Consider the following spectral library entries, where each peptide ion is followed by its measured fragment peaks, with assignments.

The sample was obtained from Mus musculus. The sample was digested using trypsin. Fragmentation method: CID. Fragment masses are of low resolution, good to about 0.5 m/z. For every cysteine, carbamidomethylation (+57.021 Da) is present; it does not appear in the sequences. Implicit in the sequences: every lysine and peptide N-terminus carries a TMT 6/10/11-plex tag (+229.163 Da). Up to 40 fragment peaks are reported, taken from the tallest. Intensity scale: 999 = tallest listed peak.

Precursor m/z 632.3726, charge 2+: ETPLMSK
230.23	166	?
331.19	113	a1
359.19	398	b1
360.14	47	b1 isotope
376.29	135	y1
416.19	113	?
432.22	115	a2
460.22	578	b2
461.41	37	b2 isotope
463.26	195	y2
553.50	64	?
579.73	181	?
586.35	82	?
594.28	138	y3
596.95	61	?
605.91	79	?
610.41	701	?
614.30	91	?
615.20	68	?
616.14	43	?
617.21	43	?
620.83	40	?
623.41	698	prec-18^2+
626.34	57	?
646.71	95	?
670.30	120	b4
707.36	53	y4
801.38	140	b5
804.35	999	y5
805.32	133	y5 isotope
861.21	56	?
888.24	94	?
905.39	462	y6
906.38	119	y6 isotope
1034.34	146	?
1105.45	183	?
1106.45	321	?
1107.42	149	?
1108.42	246	?
1109.52	242	?
Confidence: 99%

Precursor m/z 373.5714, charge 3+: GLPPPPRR
175.02	78	y1
230.05	20	?
248.25	18	?
249.12	220	b3^2+
259.26	357	a1
263.03	21	?
297.65	42	b4^2+
311.91	33	?
314.69	25	?
323.32	999	?
338.59	158	?
347.24	112	?
351.38	31	?
355.86	55	?
358.10	36	?
359.24	20	?
360.21	73	y6^2+
363.94	17	?
364.71	170	?
367.61	54	?
368.90	42	?
400.18	383	b2
401.21	23	b2 isotope
411.14	23	y3-17
428.08	160	y3
429.07	26	y3 isotope
472.12	49	?
472.86	69	b7^2+
480.58	29	?
481.40	73	?
482.13	64	?
482.96	37	?
497.23	35	b3
508.22	37	?
525.11	153	y4
571.10	62	?
572.10	26	?
588.07	31	?
590.07	20	?
622.04	27	?
Confidence: 95%